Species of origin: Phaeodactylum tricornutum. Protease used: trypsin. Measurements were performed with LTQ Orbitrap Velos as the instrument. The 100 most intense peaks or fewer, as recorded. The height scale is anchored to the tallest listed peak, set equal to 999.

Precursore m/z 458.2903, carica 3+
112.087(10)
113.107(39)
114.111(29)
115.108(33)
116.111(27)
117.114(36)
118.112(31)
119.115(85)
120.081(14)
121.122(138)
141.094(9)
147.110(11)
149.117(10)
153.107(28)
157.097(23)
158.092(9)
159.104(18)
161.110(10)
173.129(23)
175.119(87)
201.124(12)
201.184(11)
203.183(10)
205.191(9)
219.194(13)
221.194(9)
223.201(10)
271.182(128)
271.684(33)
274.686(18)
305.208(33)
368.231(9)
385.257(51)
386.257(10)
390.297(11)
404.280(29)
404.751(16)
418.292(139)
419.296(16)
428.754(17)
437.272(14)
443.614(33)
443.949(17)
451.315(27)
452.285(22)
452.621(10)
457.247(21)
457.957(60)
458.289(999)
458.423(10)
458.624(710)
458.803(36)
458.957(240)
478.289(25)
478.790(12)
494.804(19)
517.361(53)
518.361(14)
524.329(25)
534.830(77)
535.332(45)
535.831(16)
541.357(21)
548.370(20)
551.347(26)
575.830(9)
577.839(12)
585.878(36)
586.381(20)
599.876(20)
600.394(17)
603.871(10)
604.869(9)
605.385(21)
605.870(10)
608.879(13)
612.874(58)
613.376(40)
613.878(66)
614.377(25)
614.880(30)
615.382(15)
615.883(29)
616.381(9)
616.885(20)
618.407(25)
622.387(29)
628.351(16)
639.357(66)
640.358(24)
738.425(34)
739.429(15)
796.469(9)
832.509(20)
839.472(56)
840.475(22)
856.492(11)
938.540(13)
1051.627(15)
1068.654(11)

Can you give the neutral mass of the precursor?
Taking the proton mass 1.00728 off the m/z and then multiplying by 3 gives 1371.849 Da.

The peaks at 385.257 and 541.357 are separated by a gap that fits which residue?
A difference of 156.100 is observed; it matches arginine (R), residue mass 156.101.

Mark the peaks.
- 112.087: imm. R-NH3
- 113.107: tag reporter
- 114.111: tag reporter
- 115.108: tag reporter
- 116.111: tag reporter
- 117.114: tag reporter
- 118.112: tag reporter
- 119.115: tag reporter
- 121.122: tag reporter
- 158.092: y1-NH3
- 173.129: int(VT-CO)
- 175.119: y1
- 201.124: int(VT)
- 271.182: y4++
- 271.684: y4++ isotope
- 368.231: y3-NH3
- 385.257: y3
- 386.257: y3 isotope
- 390.297: a1
- 418.292: b1
- 419.296: b1 isotope
- 428.754: y7++
- 452.285: parent-H2O+++
- 452.621: parent-H2O+++ isotope
- 458.289: parent+++
- 458.624: parent+++ isotope
- 458.957: parent+++ 2nd isotope
- 478.289: y8++
- 478.790: y8++ isotope
- 494.804: b6++
- 517.361: b2
- 518.361: b2 isotope
- 524.329: y4-NH3
- 534.830: b7-NH3++
- 535.332: b7-NH3++ isotope
- 535.831: b7-NH3++ 2nd isotope
- 541.357: y4
- 599.876: b8++
- 600.394: b3-H2O
- 618.407: b3
- 639.357: y5-NH3
- 640.358: y5-NH3 isotope
- 738.425: y6-NH3
- 739.429: y6-NH3 isotope
- 832.509: b5
- 839.472: y7-NH3
- 840.475: y7-NH3 isotope
- 856.492: y7
- 938.540: y8-NH3
- 1068.654: b7-NH3

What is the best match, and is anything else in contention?
[iTRAQ8plex]-LVTVDRPIR, probability 99%

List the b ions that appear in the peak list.
b1, b2, b3, b5, b6 and b8.

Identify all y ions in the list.
y1, y3, y4, y7 and y8.